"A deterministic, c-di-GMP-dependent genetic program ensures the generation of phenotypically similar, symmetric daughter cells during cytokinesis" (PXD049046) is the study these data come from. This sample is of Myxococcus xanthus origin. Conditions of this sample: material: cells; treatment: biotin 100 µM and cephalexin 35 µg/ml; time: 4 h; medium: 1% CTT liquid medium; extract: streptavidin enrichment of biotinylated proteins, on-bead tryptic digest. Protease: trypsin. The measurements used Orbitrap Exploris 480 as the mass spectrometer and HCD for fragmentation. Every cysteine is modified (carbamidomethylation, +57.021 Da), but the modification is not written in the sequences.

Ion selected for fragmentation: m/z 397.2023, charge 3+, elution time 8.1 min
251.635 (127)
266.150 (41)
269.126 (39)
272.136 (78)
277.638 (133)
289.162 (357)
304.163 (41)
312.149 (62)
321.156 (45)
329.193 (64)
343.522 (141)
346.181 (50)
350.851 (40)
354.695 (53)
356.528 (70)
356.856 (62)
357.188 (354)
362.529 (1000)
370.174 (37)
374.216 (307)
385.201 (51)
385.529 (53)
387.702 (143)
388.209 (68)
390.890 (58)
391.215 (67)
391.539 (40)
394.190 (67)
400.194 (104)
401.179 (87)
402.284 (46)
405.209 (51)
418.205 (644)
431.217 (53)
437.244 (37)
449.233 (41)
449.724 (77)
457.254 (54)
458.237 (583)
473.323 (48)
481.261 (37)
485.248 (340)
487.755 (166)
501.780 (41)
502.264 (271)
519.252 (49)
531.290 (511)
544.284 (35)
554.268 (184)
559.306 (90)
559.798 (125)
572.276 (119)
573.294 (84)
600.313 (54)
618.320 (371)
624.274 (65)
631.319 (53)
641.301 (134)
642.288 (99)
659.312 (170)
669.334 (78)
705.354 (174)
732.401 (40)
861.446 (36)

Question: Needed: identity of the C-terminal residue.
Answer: Arginine (R).

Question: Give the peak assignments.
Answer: y3 (418.205); y4 (531.290); y5 (618.320); y2 (289.162); b3 (357.188); b4 (485.248); b5-H2O (554.268); y6 (705.354); b6 (659.312); b6-H2O (641.301); b5-H2O++ (277.638); b5 (572.276); y3-H2O (400.194); b6-NH3 (642.288); y3-NH3 (401.179); y2-NH3 (272.136); a3 (329.193); y5-H2O (600.313); a4 (457.254); a6 (631.319); b6-H2O++ (321.156); y4++ (266.150); a5 (544.284)

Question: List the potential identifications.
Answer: RAEQSSLENR
Chance of being right: 0.99
Alternatives: none